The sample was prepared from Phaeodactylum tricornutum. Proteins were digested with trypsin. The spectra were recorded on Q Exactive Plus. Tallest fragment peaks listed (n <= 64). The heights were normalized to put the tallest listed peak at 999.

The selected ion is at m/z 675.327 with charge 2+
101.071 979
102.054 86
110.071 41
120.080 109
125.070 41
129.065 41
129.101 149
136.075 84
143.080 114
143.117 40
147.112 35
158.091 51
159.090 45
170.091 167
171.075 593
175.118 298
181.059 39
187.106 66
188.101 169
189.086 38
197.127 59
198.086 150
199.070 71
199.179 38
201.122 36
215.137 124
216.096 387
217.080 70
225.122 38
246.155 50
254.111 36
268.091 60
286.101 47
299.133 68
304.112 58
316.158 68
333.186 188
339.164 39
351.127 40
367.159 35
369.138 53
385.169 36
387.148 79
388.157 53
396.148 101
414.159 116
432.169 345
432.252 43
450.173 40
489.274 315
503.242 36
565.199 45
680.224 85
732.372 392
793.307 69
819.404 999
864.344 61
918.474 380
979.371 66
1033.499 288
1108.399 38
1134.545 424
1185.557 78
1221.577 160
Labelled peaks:
175.118 → y1+
246.155 → y2+
333.186 → y3+
432.252 → y4+
489.274 → y5+
732.372 → y7+
819.404 → y8+
918.474 → y9+
1033.499 → y10+
1134.545 → y11+
1221.577 → y12+
129.065 → b1+
216.096 → b2+
432.169 → b4+
158.091 → y1-NH3+
316.158 → y3-NH3+
198.086 → b2-H2O+
299.133 → b3-H2O+
414.159 → b4-H2O+
101.071 → a1+
188.101 → a2+
171.075 → ST-H2O internal
187.106 → VS internal
189.086 → ST internal
199.070 → TD-H2O internal
217.080 → TD internal
286.101 → STD-H2O internal
304.112 → STD internal
388.157 → SGWG internal
159.090 → immonium W
Leading candidate: (cam)-ASTDVSGWGVSAR [80%]; alternatively other [20%]
Measured neutral mass: 1348.639 Da